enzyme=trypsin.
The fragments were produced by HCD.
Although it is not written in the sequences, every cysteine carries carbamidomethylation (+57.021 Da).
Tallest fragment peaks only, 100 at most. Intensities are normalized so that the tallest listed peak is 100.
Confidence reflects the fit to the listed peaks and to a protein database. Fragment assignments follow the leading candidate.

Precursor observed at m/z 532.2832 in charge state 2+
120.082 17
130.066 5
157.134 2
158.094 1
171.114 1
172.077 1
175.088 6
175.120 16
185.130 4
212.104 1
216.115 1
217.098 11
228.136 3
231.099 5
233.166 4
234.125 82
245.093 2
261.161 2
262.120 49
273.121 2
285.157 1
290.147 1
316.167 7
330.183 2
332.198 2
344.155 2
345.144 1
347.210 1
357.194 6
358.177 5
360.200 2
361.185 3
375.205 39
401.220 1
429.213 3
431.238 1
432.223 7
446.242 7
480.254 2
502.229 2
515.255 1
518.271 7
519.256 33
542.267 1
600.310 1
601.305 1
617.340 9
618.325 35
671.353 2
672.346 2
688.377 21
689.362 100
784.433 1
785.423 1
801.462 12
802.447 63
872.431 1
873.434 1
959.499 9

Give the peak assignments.
689.362 = y7; 234.125 = a2; 802.447 = y8; 262.120 = b2; 375.205 = b3; 618.325 = y6; 519.256 = y5; 120.082 = immonium F; 175.120 = y1; 432.223 = y4; 446.242 = b4; 357.194 = b3-H2O; 358.177 = b3-NH3; 233.166 = int. FI-CO; 185.130 = int. IA; 361.185 = y3; 429.213 = b4-NH3; 671.353 = y7-H2O; 261.161 = int. FI; 245.093 = b2-NH3; 157.134 = int. IA-CO; 273.121 = y2-NH3; 344.155 = y3-NH3; 332.198 = int. FIA; 502.229 = y5-NH3; 347.210 = a3; 785.423 = y8-NH3; 290.147 = y2; 784.433 = y8-H2O; 171.114 = int. AV; 158.094 = y1-NH3; 600.310 = y6-H2O; 345.144 = int. SAAN[+0.9840]

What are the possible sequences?
NFIAVSAAN[+0.9840]R, 99%